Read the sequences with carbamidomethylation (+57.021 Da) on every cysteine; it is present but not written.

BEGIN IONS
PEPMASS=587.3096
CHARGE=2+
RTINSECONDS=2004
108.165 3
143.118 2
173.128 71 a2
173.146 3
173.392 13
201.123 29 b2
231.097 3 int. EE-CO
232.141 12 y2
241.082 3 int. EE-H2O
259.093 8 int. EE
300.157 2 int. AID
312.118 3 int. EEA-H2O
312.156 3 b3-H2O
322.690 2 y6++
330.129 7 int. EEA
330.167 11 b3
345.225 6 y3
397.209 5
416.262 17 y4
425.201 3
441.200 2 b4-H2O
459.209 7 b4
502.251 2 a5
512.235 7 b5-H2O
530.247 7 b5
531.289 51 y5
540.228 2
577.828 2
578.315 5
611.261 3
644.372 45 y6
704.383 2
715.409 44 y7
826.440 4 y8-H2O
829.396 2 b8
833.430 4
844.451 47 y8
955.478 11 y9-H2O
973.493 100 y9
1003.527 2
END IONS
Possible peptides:
#1 SIEEAIDAIGR [0.99]
PTMs: none; Elemental formula: C49H84N14O19; Calculated monoisotopic mass: 1172.6037 Da; Explained intensity: 91%; Bonds covered: 8 of 10; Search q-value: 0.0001; Measured neutral mass: 1172.605 Da

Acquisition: The biological source of the sample is Ferrimicrobium acidiphilum DSM 19497. Sample details: run type: fraction series; strain: DSM 19497; material: cells; fraction: basic reverse phase fraction 08. The proteins were cleaved with trypsin. Fragmentation by HCD; spectra measured on Orbitrap Fusion.